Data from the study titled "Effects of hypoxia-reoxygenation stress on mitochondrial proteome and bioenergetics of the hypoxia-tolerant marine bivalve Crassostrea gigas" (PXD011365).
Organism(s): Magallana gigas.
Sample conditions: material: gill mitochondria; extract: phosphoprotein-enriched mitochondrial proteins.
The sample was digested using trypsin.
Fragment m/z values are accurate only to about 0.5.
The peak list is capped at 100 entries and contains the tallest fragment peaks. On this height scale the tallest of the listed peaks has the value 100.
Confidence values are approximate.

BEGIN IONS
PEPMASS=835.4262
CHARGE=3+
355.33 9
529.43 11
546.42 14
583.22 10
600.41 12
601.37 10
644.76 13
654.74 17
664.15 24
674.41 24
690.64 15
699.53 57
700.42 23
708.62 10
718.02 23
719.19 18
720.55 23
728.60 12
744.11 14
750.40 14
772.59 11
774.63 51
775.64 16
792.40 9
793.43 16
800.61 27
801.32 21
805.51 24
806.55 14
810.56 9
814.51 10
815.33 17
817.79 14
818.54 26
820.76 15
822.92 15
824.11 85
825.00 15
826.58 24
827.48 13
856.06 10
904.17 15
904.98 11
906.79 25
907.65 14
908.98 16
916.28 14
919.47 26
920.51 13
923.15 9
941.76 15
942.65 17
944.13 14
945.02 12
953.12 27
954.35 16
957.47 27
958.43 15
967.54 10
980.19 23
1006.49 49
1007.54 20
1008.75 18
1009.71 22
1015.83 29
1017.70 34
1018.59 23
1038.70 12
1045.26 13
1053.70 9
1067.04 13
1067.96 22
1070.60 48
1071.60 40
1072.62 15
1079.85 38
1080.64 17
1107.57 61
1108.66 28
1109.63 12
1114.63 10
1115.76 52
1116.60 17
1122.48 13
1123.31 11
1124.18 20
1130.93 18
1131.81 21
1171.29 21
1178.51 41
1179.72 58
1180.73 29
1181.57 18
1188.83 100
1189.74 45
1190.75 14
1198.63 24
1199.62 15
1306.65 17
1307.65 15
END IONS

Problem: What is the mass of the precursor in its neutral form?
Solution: 2503.257 Da, i.e. (m/z − 1.00728) × 3.

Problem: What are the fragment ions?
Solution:
y5	546.42
y6 +Q	674.41
y7 +M	805.51
y8 +N	919.47
y9 +S	1006.49
y10 +T	1107.57
y11 +A	1178.51
y12 +Q	1306.65
y13^2 +K	718.02
y14^2 +L	774.63
y17^2 +VEE	953.12
y18^2 +E	1017.70
y19^2 +V	1067.04
y21^2 +DQ	1188.83
b5	600.41
b8 +VEE	957.47
b9 +L	1070.60
b10 +K	1198.63
b11^2 +Q	664.15
b12^2 +A	699.53
b14^2 +TS	793.43
b17^2 +NMQ	980.19
b19^2 +QA	1079.85
b21^2 +SL	1179.72
y7+i	806.55
y8+i	920.51
b8+i	958.43
y9+i	1007.54
b9+i	1071.60
y10+i	1108.66
b10+i	1199.62
y12+i	1307.65

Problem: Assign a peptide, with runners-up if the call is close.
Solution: KDQVEVEELKQATSNMQQASLK
Reliability: secure, 99%
Lower-ranked matches: none

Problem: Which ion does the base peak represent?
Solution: The ion at m/z 1188.83 is y21^2, corresponding to the last 21 residues (DQVEVEELKQATSNMQQASLK), charge 2+.

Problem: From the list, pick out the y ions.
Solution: y5, y6, y7, y8, y9, y10, y11, y12, y13, y14, y17, y18, y19 and y21.

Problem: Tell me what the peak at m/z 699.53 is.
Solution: Ion: b12^2. m/z: 699.53. Corresponds to the first 12 residues (KDQVEVEELKQA), charge 2+.